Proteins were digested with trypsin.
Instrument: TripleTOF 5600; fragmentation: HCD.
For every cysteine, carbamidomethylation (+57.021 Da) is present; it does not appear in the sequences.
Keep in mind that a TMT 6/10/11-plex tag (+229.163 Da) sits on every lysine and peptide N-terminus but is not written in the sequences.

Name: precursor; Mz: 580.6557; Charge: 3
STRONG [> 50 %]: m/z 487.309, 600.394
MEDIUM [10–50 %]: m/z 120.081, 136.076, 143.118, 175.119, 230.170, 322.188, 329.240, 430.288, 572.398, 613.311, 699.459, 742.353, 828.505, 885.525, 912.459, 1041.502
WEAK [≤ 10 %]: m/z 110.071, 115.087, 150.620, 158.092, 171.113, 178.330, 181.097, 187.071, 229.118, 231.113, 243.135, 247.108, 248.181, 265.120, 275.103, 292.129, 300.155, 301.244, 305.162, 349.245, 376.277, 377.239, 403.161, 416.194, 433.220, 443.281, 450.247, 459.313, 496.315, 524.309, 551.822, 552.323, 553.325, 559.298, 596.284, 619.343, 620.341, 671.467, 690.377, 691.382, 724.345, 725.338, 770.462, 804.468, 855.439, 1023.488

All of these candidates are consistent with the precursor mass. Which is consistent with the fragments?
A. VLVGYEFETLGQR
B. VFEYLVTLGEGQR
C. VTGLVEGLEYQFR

Option C. The number of matched b and y ions is 2 for A, 2 for B and 15 for C.

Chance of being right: 0.99
Ion assignments: 175.119 [y1 +R], 322.188 [y2 +F], 450.247 [y3 +Q], 613.311 [y4 +Y], 742.353 [y5 +E], 855.439 [y6 +L], 912.459 [y7 +G], 1041.502 [y8 +E], 329.240 [b1 +V], 430.288 [b2 +T], 487.309 [b3 +G], 600.394 [b4 +L], 699.459 [b5 +V], 828.505 [b6 +E], 885.525 [b7 +G], 158.092 [y1-NH3], 305.162 [y2-NH3], 433.220 [y3-NH3], 596.284 [y4-NH3], 724.345 [y5-H2O], 1023.488 [y8-H2O], 301.244 [a1], 459.313 [a3], 572.398 [a4], 671.467 [a5], 143.118 [internal-GL-CO], 171.113 [internal-GL], 187.071 [internal-EG], 229.118 [internal-VE], 243.135 [internal-LE], 292.129 [internal-YQ], 300.155 [internal-EGL], 120.081 [imm. F], 136.076 [imm. Y], 230.170 [whole tag]